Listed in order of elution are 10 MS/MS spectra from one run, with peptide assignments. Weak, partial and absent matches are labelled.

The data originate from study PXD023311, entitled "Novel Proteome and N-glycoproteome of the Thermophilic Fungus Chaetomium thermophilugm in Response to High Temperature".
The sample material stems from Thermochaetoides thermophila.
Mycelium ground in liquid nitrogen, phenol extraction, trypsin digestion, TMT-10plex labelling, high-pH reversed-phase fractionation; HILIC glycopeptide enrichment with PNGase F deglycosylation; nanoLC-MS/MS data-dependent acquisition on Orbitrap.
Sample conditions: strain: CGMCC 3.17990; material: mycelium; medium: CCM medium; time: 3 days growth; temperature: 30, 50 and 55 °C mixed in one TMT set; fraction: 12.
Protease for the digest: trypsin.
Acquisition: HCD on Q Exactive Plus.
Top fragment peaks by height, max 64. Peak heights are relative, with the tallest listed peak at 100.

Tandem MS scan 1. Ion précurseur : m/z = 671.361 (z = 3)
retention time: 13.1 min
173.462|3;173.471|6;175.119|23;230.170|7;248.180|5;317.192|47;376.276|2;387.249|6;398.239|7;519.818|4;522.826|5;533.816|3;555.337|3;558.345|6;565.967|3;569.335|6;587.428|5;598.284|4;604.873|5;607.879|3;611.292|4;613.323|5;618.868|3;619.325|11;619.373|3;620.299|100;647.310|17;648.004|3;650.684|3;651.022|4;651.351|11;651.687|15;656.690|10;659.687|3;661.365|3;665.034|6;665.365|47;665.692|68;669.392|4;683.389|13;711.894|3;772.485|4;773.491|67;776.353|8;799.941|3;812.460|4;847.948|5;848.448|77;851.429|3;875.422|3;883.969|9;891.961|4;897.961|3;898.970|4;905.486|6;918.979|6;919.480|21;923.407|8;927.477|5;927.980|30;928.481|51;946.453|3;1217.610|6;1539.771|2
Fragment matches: 175.119 y1; 317.192 y3; 647.310 y7; 776.353 y8; 875.422 y9; 946.453 y10; 1217.610 y13; 587.428 b1; 398.239 b3 2+; 533.816 b6 2+; 569.335 b7 2+; 618.868 b8 2+; 683.389 b9 2+; 711.894 b10 2+; 848.448 b13 2+; 883.969 b14 2+; 919.480 b15 2+; 665.365 prec-H2O 3+; 665.692 prec-NH3 3+; 230.170 cleaved tag; 619.373 b8 2+ 13C
Peptide matches: {"(tmt)-K(tmt)ADTGIAVEGASDAAR with a sodium ion in place of a proton (+21.982 Da); the site is not settled": "very likely, 90%"}
Protein's organism: Chaetomium thermophilum; Observed mass: 2011.061 Da

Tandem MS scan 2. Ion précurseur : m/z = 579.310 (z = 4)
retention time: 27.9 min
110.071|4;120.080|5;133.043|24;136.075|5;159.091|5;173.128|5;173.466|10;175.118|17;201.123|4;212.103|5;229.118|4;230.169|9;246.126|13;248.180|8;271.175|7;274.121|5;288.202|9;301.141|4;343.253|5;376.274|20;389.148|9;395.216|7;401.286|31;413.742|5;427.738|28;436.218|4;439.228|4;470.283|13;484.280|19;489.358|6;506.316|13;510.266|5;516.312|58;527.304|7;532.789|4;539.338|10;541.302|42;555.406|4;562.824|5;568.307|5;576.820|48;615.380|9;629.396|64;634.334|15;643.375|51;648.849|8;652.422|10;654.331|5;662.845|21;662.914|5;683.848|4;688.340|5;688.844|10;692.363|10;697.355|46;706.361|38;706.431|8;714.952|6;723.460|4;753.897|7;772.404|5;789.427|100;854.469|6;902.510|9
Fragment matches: 175.118 y1; 288.202 y2; 401.286 y3; 516.312 y4; 629.396 y5; 789.427 y6; 395.216 y6 2+; 902.510 y7; 343.253 b1; 506.316 b2; 643.375 b3; 854.469 b5; 427.738 b5 2+; 484.280 b6 2+; 541.302 b7 2+; 576.820 b8 2+; 634.334 b9 2+; 662.845 b10 2+; 706.361 b11 2+; 271.175 y2-NH3; 772.404 y6-NH3; 532.789 b7-NH3 2+; 568.307 b8-NH3 2+; 654.331 b10-NH3 2+; 697.355 b11-H2O 2+; 753.897 b12-H2O 2+; 615.380 a3; 173.128 SI-CO internal; 201.123 SI internal; 212.103 PN internal; 229.118 LD internal; 246.126 IC(cam)-CO internal; 274.121 IC(cam) internal; 389.148 C(cam)LD internal; 439.228 PNIN internal; 510.266 PNINA internal; 110.071 H immonium; 133.043 C(cam) immonium; 136.075 Y immonium; 230.169 cleaved tag
Peptide matches: {"(tmt)-IYHPNINAN(deam)GSIC(cam)LDILR with an M+1 precursor": "very likely, 90%"}
Protein's organism: Chaetomium thermophilum; Observed mass: 2313.211 Da (M+1 peak); Residues the ladder does not order: P4-N5

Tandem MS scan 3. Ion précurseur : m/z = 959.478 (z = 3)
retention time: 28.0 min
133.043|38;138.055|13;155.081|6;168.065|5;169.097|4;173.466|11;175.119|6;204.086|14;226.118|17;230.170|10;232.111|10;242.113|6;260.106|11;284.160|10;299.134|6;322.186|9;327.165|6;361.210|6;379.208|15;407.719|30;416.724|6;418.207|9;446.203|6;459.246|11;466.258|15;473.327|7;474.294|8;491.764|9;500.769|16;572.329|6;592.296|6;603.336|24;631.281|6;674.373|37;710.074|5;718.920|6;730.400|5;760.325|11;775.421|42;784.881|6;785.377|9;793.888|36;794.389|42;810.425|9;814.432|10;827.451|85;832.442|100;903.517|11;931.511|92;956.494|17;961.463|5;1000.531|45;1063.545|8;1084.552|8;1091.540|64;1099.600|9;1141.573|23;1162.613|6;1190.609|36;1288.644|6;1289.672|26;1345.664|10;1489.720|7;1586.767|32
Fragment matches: 175.119 y1; 322.186 y2; 459.246 y3; 572.329 y4; 730.400 y6; 827.451 y7; 956.494 y8; 1084.552 y9; 1141.573 y10; 1288.644 y11; 1345.664 y12; 1489.720 y14; 1586.767 y15; 793.888 y15 2+; 361.210 b1; 474.294 b2; 603.336 b3; 674.373 b4; 775.421 b5; 832.442 b6; 931.511 b7; 1091.540 b8; 1190.609 b9; 1289.672 b10; 810.425 y7-NH3; 784.881 y15-H2O 2+; 785.377 y15-NH3 2+; 814.432 b6-H2O; 903.517 a7; 1063.545 a8; 1162.613 a9; 155.081 PG internal; 232.111 VC(cam)-CO internal; 242.113 PGS internal; 260.106 VC(cam) internal; 299.134 PGSG internal; 446.203 PGSGF internal; 133.043 C(cam) immonium; 230.170 cleaved tag; 794.389 y15 2+ 13C
Peptide matches: {"(tmt)-MLEATGVC(cam)VVPGSGFGQEPGTLHFR with an M+1 precursor": "very likely, 90%"}
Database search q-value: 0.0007; Protein's organism: Chaetomium thermophilum; Observed mass: 2875.412 Da (M+1 peak); Residues the ladder does not order: G12-S13, G20-T21

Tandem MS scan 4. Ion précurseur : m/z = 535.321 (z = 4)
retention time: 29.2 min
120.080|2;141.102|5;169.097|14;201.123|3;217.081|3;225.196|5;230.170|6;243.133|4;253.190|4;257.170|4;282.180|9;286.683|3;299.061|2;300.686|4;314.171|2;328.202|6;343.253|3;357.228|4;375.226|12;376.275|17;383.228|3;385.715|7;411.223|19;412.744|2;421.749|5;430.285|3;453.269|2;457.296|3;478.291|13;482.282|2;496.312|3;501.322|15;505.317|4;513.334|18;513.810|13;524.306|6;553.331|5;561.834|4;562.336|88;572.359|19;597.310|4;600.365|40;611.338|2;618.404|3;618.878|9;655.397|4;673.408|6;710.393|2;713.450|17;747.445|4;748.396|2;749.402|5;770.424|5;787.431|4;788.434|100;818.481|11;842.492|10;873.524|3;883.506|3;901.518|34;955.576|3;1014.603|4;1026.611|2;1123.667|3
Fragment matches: 376.275 y1; 513.334 y2; 257.170 y2 2+; 600.365 y3; 300.686 y3 2+; 713.450 y4; 357.228 y4 2+; 842.492 y5; 421.749 y5 2+; 955.576 y6; 478.291 y6 2+; 1026.611 y7; 513.810 y7 2+; 1123.667 y8; 562.336 y8 2+; 375.226 y8 3+; 618.878 y9 2+; 343.253 b1; 430.285 b2; 501.322 b3; 572.359 b4; 673.408 b5; 788.434 b6; 901.518 b7; 1014.603 b8; 496.312 y2-NH3; 412.744 y5-H2O 2+; 553.331 y8-H2O 2+; 655.397 b5-H2O; 770.424 b6-H2O; 883.506 b7-H2O; 873.524 a7; 141.102 PA-CO internal; 169.097 PA internal; 201.123 IS internal; 217.081 TD internal; 243.133 LE internal; 282.180 IPA internal; 314.171 ALE internal; 411.223 PALE internal; 524.306 PALEI internal; 611.338 PALEIS internal; 230.170 cleaved tag
Peptide matches: {"(tmt)-ISAATDIIPALEISHK(tmt) with an M+1 precursor": "near certain, 99%"}
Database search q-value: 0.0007; Protein's organism: Chaetomium thermophilum; Observed mass: 2137.255 Da (M+1 peak); Residues the ladder does not order: none

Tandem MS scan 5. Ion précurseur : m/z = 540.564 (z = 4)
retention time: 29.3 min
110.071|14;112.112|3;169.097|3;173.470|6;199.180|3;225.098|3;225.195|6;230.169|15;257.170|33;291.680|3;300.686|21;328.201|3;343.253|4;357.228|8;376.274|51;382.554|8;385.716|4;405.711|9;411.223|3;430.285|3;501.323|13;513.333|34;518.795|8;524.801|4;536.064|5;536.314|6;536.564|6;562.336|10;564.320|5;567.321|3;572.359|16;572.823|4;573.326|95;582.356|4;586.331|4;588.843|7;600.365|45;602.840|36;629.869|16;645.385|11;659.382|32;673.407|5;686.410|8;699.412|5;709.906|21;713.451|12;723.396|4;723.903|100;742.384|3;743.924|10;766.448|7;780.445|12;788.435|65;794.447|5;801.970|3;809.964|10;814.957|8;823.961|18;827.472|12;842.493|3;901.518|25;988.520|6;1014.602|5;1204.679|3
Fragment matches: none made
Peptide matches: no reliable match
Observed mass: 2158.227 Da

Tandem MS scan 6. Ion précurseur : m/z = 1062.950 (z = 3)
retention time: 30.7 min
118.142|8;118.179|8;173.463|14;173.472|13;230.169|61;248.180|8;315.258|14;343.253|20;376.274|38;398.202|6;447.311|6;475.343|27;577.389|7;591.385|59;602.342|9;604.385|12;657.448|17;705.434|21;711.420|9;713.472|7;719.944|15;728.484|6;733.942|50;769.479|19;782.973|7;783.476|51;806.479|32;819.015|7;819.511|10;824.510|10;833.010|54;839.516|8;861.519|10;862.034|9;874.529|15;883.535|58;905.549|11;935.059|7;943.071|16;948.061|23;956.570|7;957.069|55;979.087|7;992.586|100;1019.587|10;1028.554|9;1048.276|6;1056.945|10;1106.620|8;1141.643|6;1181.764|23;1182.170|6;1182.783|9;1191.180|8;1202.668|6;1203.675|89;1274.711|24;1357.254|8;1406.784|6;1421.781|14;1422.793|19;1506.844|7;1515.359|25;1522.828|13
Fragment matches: 376.274 y1; 475.343 y2; 604.385 y3; 705.434 y4; 806.479 y5; 905.549 y6; 1019.587 y7; 1106.620 y8; 1203.675 y9; 602.342 y9 2+; 1274.711 y10; 1421.781 y11; 1522.828 y12; 1182.170 y18 2+; 1422.793 y23 2+; 343.253 b1; 711.420 b5; 824.510 b6; 1181.764 b7; 591.385 b7 2+; 733.942 b10 2+; 783.476 b11 2+; 833.010 b12 2+; 883.535 b13 2+; 957.069 b14 2+; 992.586 b15 2+; 1141.643 b18 2+; 1191.180 b19 2+; 874.529 b13-H2O 2+; 948.061 b14-H2O 2+; 315.258 a1; 1056.945 prec-H2O 3+; 398.202 PSNV internal; 230.169 cleaved tag
Peptide matches: {"(tmt)-IE(-h2o)TGVLK(tmt)PGMVVTFAPSNVTTEVK(tmt)": "likely, 80%", "(tmt)-IET(-h2o)GVLK(tmt)PGMVVTFAPSNVTTEVK(tmt)": "long shot, 5%"}
Too few site-determining ions to place the modification firmly.
Protein's organism: Chaetomium thermophilum; Observed mass: 3185.828 Da

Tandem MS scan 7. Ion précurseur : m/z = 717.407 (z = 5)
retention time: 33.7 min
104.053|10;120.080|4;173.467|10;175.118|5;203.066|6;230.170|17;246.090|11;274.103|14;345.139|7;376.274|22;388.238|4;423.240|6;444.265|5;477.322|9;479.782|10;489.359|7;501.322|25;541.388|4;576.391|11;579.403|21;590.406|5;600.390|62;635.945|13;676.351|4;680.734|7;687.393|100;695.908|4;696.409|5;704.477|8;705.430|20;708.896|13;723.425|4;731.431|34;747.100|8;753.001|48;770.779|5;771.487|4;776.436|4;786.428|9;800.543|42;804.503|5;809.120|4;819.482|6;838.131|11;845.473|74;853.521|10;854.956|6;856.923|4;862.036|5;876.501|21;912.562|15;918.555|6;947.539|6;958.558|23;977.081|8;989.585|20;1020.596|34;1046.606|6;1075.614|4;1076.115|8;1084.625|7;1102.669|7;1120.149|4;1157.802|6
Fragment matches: 376.274 y1; 477.322 y2; 590.406 y3; 800.543 y5; 1157.802 y6; 579.403 y6 2+; 635.945 y7 2+; 704.477 y8 2+; 753.001 y9 2+; 862.036 y10 2+; 912.562 y11 2+; 977.081 y12 2+; 1020.596 y13 2+; 680.734 y13 3+; 1084.625 y14 2+; 723.425 y14 3+; 1120.149 y15 2+; 747.100 y15 3+; 770.779 y16 3+; 809.120 y17 3+; 838.131 y18 3+; 388.238 b2; 501.322 b3; 600.390 b4; 731.431 b5; 845.473 b6; 958.558 b7; 853.521 y10-NH3 2+; 1075.614 y14-H2O 2+; 1076.115 y14-NH3 2+; 203.066 SD internal; 246.090 MN internal; 274.103 SDA internal; 345.139 QSE internal; 104.053 M immonium; 230.170 cleaved tag
Peptide matches: {"(tmt)-GTIVMNLLSDAAQSETW(diox)PHIK(tmt)PLITK(tmt)": "very likely, 90%"}
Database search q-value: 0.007; Protein's organism: Chaetomium thermophilum; Observed mass: 3581.999 Da; Residues the ladder does not order: G1-T2, P22-L23

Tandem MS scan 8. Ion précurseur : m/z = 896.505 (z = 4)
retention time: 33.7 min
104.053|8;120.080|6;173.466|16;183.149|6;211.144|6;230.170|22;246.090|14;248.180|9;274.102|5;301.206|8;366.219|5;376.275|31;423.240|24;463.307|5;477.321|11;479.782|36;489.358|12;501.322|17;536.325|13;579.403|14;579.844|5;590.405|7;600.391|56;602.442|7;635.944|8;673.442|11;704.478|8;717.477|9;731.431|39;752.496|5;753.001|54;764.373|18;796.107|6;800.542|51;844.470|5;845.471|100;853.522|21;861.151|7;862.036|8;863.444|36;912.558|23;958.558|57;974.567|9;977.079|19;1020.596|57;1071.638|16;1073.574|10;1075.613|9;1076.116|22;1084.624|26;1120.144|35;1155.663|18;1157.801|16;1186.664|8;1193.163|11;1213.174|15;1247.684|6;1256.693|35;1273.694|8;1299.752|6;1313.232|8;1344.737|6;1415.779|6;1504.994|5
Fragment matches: 376.275 y1; 477.321 y2; 590.405 y3; 800.542 y5; 1157.801 y6; 579.403 y6 2+; 635.944 y7 2+; 704.478 y8 2+; 1504.994 y9; 753.001 y9 2+; 862.036 y10 2+; 912.558 y11 2+; 977.079 y12 2+; 1020.596 y13 2+; 1084.624 y14 2+; 1120.144 y15 2+; 1155.663 y16 2+; 1213.174 y17 2+; 1256.693 y18 2+; 1313.232 y19 2+; 501.322 b3; 600.391 b4; 731.431 b5; 845.471 b6; 958.558 b7; 1071.638 b8; 1273.694 b10; 1344.737 b11; 1415.779 b12; 853.522 y10-NH3 2+; 1075.613 y14-H2O 2+; 1076.116 y14-NH3 2+; 1247.684 y18-H2O 2+; 183.149 PL-CO internal; 211.144 PL internal; 246.090 MN internal; 274.102 SDA internal; 104.053 M immonium; 230.170 cleaved tag
Peptide matches: {"(tmt)-GTIVMNLLSDAAQSETW(diox)PHIK(tmt)PLITK(tmt)": "very likely, 90%"}
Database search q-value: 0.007; Protein's organism: Chaetomium thermophilum; Observed mass: 3581.991 Da; Residues the ladder does not order: G1-I3, P22-L23

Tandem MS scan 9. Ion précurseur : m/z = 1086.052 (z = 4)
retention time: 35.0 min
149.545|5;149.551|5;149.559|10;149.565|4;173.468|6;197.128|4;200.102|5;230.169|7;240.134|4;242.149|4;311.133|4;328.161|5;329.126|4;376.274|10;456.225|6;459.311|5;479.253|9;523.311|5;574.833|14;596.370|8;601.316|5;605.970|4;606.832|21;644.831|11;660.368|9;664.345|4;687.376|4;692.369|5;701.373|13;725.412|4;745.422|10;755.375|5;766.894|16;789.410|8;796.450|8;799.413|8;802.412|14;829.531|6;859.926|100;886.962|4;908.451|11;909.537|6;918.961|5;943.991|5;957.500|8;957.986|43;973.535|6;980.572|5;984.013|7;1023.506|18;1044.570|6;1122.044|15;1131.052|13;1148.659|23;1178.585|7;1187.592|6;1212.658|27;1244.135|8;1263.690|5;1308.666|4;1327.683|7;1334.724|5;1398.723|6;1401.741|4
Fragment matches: 376.274 y1; 523.311 y2; 660.368 y3; 789.410 y4; 973.535 y6; 1044.570 y7; 1212.658 y9; 606.832 y9 2+; 1327.683 y10; 664.345 y10 2+; 1398.723 y11; 799.413 y13 2+; 984.013 y16 2+; 745.422 b4; 957.500 b6; 479.253 b6 2+; 601.316 b8 2+; 644.831 b9 2+; 1401.741 b10; 701.373 b10 2+; 766.894 b11 2+; 802.412 b12 2+; 859.926 b13 2+; 908.451 b14 2+; 957.986 b15 2+; 1023.506 b16 2+; 1131.052 b18 2+; 1187.592 b19 2+; 1244.135 b20 2+; 459.311 y2-CH4SO; 596.370 y3-CH4SO; 725.412 y4-CH4SO; 796.450 y5-CH4SO; 909.537 y6-CH4SO; 980.572 y7-CH4SO; 1148.659 y9-CH4SO; 574.833 y9-CH4SO 2+; 1263.690 y10-CH4SO; 1334.724 y11-CH4SO; 755.375 y12-NH3 2+; 918.961 y15-NH3 2+; 692.369 b10-H2O 2+; 1122.044 b18-H2O 2+; 1178.585 b19-H2O 2+; 197.128 PV internal; 200.102 QA internal; 240.134 PAA internal; 242.149 LQ internal; 328.161 QQA internal; 456.225 PVMQ internal; 230.169 cleaved tag
Peptide matches: {"(tmt)-LMRDPDIMSIMADPVMQSILQQAQADPAALAEHM(ox)K(tmt) with an M+1 precursor": "very likely, 95%"}
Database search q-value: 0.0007; Protein's organism: Chaetomium thermophilum; Observed mass: 4340.179 Da (M+1 peak); Residues the ladder does not order: L1-D4, P5-D6, I7-M8, Q17-S18, A23-Q24, P27-A28, L30-A31

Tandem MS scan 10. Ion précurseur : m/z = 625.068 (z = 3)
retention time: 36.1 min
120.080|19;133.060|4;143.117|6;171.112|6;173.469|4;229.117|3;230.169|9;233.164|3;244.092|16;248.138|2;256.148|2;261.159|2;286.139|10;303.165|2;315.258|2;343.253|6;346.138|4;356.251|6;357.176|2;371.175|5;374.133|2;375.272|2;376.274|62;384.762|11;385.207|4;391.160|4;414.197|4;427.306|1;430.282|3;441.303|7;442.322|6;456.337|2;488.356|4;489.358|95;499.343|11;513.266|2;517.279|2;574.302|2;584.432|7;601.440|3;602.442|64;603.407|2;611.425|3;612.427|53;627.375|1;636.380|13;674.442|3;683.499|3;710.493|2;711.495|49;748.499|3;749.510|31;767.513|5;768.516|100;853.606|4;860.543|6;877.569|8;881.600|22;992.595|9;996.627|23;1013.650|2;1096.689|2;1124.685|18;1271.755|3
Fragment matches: 376.274 y1; 489.358 y2; 602.442 y3; 749.510 y4; 877.569 y5; 992.595 y6; 343.253 b1; 442.322 b2; 499.343 b3; 612.427 b4; 711.495 b5; 768.516 b6; 881.600 b7; 996.627 b8; 1124.685 b9; 1271.755 b10; 584.432 y3-H2O; 860.543 y5-NH3; 315.258 a1; 683.499 a5; 853.606 a7; 1096.689 a9; 143.117 GL-CO internal; 171.112 GL internal; 229.117 ID internal; 233.164 FL-CO internal; 244.092 DQ internal; 261.159 FL internal; 286.139 GID internal; 357.176 IDQ internal; 385.207 VGID internal; 391.160 DQF internal; 414.197 GIDQ internal; 120.080 F immonium; 230.169 cleaved tag
Peptide matches: {"(tmt)-IVGLVGIDQFLLK(tmt)": "near certain, 99%"}
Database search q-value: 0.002; Protein's organism: Chaetomium thermophilum; Observed mass: 1872.182 Da; Termini: one end was not made by the enzyme; Residues the ladder does not order: none